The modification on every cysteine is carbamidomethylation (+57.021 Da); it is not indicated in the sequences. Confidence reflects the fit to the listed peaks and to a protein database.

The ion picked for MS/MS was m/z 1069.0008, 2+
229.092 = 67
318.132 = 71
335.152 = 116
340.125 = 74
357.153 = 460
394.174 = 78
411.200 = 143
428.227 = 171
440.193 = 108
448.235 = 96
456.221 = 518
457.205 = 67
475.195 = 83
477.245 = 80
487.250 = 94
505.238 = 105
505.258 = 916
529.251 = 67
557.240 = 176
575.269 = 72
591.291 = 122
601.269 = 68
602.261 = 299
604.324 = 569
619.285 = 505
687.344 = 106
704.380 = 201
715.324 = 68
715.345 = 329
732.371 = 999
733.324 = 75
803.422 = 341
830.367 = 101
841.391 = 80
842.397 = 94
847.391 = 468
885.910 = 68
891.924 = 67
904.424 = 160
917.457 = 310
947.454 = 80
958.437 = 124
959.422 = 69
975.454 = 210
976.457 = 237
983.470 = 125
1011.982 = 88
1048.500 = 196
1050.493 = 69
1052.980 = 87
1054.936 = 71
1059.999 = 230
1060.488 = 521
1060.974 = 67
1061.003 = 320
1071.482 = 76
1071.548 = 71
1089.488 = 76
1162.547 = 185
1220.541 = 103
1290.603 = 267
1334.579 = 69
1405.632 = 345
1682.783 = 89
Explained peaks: {"335.152": "y2+ +CR", "448.235": "y3+ +L", "505.258": "y4+ +G", "604.324": "y5+ +V", "803.422": "y7+ +AQ", "917.457": "y8+ +N", "1048.500": "y9+ +M", "1162.547": "y10+ +N", "1290.603": "y12+ +GA", "841.391": "y15++ +YLD", "983.470": "y18++ +GQV", "1011.982": "y19++ +G", "229.092": "b3+ +NGG", "357.153": "b4+ +Q", "456.221": "b5+ +V", "619.285": "b6+ +Y", "732.371": "b7+ +L", "847.391": "b8+ +D", "904.424": "b9+ +G", "975.454": "b10+ +A", "1089.488": "b11+ +N", "1220.541": "b12+ +M", "1334.579": "b13+ +N", "1405.632": "b14+ +A", "340.125": "b4-NH3+", "601.269": "b6-H2O+", "602.261": "b6-NH3+", "715.345": "b7-NH3+", "830.367": "b8-NH3+", "958.437": "b10-NH3+", "1071.482": "b11-H2O+", "428.227": "a5+", "591.291": "a6+", "947.454": "a10+", "1059.999": "precursor-H2O++", "1060.488": "precursor-NH3++", "976.457": "b10+ isotope"}
Matches:
* NGGQVYLDGANMNAQVGLCR	firm
Elemental formula: C87H141N29O30S2; Theoretical neutral mass: 2135.9841 Da; Matched intensity: 78%; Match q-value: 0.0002

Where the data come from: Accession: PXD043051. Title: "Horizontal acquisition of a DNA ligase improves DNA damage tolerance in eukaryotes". Sample origin: Adineta vaga. The digesting enzyme was trypsin. The instrument used was timsTOF Pro.